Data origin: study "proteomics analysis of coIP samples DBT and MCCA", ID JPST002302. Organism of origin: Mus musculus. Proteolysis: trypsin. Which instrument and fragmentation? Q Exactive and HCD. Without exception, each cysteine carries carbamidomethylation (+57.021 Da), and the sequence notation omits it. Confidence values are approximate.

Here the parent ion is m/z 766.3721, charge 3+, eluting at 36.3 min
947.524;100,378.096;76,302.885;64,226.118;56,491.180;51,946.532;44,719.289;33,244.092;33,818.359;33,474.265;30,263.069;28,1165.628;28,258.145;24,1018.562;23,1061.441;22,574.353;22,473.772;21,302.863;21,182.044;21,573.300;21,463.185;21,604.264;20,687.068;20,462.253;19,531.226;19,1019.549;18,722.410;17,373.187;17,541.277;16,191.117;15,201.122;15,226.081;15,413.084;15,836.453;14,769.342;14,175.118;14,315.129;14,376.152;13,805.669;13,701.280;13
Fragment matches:
* 462.253 = y4
* 722.410 = y6
* 947.524 = y8
* 474.265 = y8²⁺
* 1018.562 = y9
* 1165.628 = y10
* 263.069 = b2
* 378.096 = b3
* 491.180 = b4
* 604.264 = b5
* 719.289 = b6
* 818.359 = b7
* 1061.441 = b9
* 258.145 = y2-H2O
* 701.280 = b6-H2O
* 463.185 = a4
* 201.122 = int. LS
* 226.081 = int. NE-H2O
* 226.118 = int. PQ
* 244.092 = int. NE
* 315.129 = int. NEA
* 373.187 = int. PQF
* 376.152 = int. M(ox)DL
* 573.300 = int. PQFLS
Candidate sequences:
#1 DM(ox)DLIDVNEAFAPQFLSVQ(deam)K (confidence 90%)
Modified residues: oxidation on M2 and deamidation on Q19; Formula: C102H157N23O35S; Precursor mass error: +0.5 ppm; Intensity explained: 67%; Protein match: 3-ketoacyl-CoA thiolase, mitochondrial (Acaa2, Q8BWT1); Taxon: Mus musculus; Precursor neutral mass: 2296.094 Da; Residues the ladder does not order: D1-M2, N8-E9, P13-Q14, F15-L16, S17-K20